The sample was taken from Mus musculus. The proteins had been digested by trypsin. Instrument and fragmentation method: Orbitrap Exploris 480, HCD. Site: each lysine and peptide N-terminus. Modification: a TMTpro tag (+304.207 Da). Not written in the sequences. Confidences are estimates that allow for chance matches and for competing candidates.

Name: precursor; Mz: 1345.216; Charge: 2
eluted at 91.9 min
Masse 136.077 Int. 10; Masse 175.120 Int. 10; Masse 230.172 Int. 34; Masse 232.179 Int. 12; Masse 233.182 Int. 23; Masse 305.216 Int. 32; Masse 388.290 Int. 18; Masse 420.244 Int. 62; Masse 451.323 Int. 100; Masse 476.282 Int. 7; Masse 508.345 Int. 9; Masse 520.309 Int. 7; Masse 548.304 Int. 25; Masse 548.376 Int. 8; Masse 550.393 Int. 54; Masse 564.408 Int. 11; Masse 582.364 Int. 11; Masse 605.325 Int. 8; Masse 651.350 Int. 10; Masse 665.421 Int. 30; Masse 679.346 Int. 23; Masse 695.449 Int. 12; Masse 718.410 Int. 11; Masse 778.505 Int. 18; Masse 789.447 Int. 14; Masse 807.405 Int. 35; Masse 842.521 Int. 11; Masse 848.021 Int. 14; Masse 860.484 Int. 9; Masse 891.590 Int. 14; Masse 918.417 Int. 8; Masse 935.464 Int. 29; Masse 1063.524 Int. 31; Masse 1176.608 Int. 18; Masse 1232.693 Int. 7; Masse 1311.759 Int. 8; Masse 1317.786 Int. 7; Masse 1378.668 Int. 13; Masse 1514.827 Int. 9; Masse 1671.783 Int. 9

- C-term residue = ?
  Lysine [K].

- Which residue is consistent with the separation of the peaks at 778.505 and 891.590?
  The observed gap, 113.085, agrees with the residue mass of leucine or isoleucine (L/I), 113.084.

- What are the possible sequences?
  DQMQQQLSDYEQLLDVK, almost certain, 99%

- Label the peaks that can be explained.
  y1 451.323
b1 420.244
y2 550.393
b4 807.405
intact tag 305.216
b6 1063.524
y3 665.421
b5 935.464
b2 548.304
b3 679.346
y4 778.505
b7 1176.608
y5 891.590
b9 1378.668
a3 651.350
imm(Y) 136.077
y8 1311.759
a2 520.309

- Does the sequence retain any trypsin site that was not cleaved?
  None present.

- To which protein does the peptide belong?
  Lamin-B1 (Lmnb1, P14733), residues 352 to 368.

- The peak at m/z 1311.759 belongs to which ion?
  The ion y8 accounts for m/z 1311.759: the last 8 residues (YEQLLDVK), charge 1+.